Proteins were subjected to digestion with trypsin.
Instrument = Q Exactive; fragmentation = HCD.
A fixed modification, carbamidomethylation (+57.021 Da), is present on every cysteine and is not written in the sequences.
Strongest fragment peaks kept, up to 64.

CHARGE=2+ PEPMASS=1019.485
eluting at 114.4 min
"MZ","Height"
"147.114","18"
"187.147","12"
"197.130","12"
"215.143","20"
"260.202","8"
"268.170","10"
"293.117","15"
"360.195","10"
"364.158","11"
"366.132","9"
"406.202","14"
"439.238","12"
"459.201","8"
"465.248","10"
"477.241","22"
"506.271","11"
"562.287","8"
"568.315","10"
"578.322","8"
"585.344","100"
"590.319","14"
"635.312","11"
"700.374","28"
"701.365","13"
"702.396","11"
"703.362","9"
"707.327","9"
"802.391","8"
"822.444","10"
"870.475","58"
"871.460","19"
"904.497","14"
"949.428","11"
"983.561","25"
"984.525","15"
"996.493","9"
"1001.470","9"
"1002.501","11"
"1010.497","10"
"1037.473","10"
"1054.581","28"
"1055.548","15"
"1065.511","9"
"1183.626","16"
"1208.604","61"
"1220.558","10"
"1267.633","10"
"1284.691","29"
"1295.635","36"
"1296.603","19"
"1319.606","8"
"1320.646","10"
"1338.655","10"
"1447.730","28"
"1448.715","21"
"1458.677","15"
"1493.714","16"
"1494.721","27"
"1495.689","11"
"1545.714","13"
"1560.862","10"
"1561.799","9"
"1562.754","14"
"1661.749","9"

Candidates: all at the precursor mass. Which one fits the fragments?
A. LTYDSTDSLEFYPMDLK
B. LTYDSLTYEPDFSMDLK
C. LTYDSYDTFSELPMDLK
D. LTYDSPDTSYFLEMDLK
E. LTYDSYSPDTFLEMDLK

The answer is E, LTYDSYSPDTFLEMDLK. Matching the b and y ions to the spectrum gives 6 for A, 6 for B, 7 for C, 7 for D and 10 for E.

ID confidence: 0.99
Ions assigned:
ion	m/z
y1	147.114
a2	187.147
b2-H2O	197.130
b2	215.143
y2	260.202
b3-H2O	360.195
YDS internal	366.132
y4	506.271
y5	635.312
y8	996.493
p-H2O 2+	1010.497
y10	1208.604
y11	1295.635
y12	1458.677
y13	1545.714
Likely co-fragmented peptide: LAYELYTEALGIDPNNIK (2+), giving b4 477.241, y5 585.344, y6 700.374, y8 870.475, y9 983.561, y12 1284.691